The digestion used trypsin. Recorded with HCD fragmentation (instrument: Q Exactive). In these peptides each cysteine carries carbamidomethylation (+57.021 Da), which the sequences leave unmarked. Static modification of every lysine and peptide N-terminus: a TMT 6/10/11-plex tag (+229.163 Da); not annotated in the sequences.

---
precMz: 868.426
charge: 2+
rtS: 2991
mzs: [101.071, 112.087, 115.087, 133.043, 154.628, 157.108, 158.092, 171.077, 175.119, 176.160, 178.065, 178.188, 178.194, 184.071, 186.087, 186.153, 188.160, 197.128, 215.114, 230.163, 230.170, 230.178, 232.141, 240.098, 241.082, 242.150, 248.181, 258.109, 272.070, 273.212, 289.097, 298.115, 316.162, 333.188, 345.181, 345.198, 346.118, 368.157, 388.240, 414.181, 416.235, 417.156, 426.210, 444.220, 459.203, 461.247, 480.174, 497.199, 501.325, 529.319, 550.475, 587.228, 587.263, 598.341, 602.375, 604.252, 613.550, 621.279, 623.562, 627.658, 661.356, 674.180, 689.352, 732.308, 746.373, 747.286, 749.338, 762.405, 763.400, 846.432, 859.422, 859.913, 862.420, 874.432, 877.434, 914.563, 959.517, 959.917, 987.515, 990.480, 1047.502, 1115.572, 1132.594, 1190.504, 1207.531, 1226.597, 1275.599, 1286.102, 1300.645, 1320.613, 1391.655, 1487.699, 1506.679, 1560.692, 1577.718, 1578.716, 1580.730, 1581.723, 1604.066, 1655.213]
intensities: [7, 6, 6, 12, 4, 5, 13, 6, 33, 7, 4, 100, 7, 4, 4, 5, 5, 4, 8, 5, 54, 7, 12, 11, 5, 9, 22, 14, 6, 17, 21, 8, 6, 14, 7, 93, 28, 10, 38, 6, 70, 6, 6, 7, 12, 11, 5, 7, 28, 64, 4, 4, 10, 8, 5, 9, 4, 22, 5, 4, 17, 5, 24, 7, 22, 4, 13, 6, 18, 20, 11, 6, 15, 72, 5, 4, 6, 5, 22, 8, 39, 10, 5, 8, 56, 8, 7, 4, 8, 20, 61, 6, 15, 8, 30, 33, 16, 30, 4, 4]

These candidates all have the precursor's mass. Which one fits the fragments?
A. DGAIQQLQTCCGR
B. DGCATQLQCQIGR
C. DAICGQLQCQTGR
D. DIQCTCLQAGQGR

C: DAICGQLQCQTGR. b and y ions matched to peaks: 4 for A, 4 for B, 21 for C and 6 for D.

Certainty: near certain, 99%
Peak assignments: 175.119 = y1, 232.141 = y2, 333.188 = y3, 461.247 = y4, 621.279 = y5, 749.338 = y6, 862.420 = y7, 990.480 = y8, 1047.502 = y9, 1207.531 = y10, 1320.613 = y11, 1391.655 = y12, 345.198 = b1, 416.235 = b2, 529.319 = b3, 689.352 = b4, 746.373 = b5, 874.432 = b6, 987.515 = b7, 1115.572 = b8, 1275.599 = b9, 157.108 = y1-18, 158.092 = y1-17, 215.114 = y2-17, 316.162 = y3-17, 444.220 = y4-17, 604.252 = y5-17, 732.308 = y6-17, 1190.504 = y10-17, 388.240 = a2, 501.325 = a3, 661.356 = a4, 846.432 = a6, 959.517 = a7, 859.422 = parent-18^2, 859.913 = parent-17^2, 186.087 = int GQ, 242.150 = int QL, 289.097 = int QC, 346.118 = int CGQ, 417.156 = int QCQ, 459.203 = int ICGQ, 101.071 = imm(Q), 112.087 = imm(R-17), 133.043 = imm(C(cam)), 230.170 = cleaved tag